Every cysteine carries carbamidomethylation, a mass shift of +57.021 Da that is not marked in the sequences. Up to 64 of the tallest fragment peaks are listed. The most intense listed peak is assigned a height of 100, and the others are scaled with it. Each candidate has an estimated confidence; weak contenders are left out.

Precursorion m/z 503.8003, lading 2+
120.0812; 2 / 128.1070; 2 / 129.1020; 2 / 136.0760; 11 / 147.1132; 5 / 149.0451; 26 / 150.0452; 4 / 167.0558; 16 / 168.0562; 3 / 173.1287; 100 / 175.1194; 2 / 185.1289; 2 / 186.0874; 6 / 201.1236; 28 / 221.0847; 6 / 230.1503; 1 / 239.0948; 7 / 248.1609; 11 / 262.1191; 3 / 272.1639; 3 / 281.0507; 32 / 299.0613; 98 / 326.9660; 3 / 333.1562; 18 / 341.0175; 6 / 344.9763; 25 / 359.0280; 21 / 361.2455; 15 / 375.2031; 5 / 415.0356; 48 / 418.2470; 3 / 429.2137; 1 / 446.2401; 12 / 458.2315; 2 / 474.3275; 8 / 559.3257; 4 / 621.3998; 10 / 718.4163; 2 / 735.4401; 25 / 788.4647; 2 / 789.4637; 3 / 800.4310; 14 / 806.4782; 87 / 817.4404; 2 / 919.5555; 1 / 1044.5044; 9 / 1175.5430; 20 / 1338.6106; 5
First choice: SLANFILTK (99%)
Modifications: none
Molecular formula: C47H79N11O13
Calculated mass: 1005.5859 Da
Precursor mass error: +0.2 ppm
Bond coverage: 8 of 8
Precursor neutral mass: 1005.586 Da
Interpreted peaks: a2 at 173.1287, y7 at 806.4782, b2 at 201.1236, y6 at 735.4401, int(ANF) at 333.1562, y3 at 361.2455, int(LANF) at 446.2401, y2 at 248.1609, y5 at 621.3998, y4 at 474.3275, int(AN) at 186.0874, y1 at 147.1132, int(NFI) at 375.2031, b3 at 272.1639, int(NF) at 262.1191, y7-H2O at 788.4647, imm F at 120.0812, int(LA) at 185.1289, y1-H2O at 129.1020, y6-NH3 at 718.4163, y2-H2O at 230.1503, y8 at 919.5555

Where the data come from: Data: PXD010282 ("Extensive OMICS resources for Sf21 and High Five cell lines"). The study's record names Spodoptera frugiperda and Trichoplusia ni. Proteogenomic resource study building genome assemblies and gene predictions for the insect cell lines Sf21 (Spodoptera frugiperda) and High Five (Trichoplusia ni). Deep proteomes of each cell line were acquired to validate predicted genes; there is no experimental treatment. The sample: strain: High Five; material: cells; extract: tryptic peptides, high pH reversed-phase prefractionated; method: MaxQuant Andromeda peak list, HCD FTMS. Proteins were cut into peptides with trypsin. Fragment peaks have been charge-reduced to 1+ wherever their charge could be determined.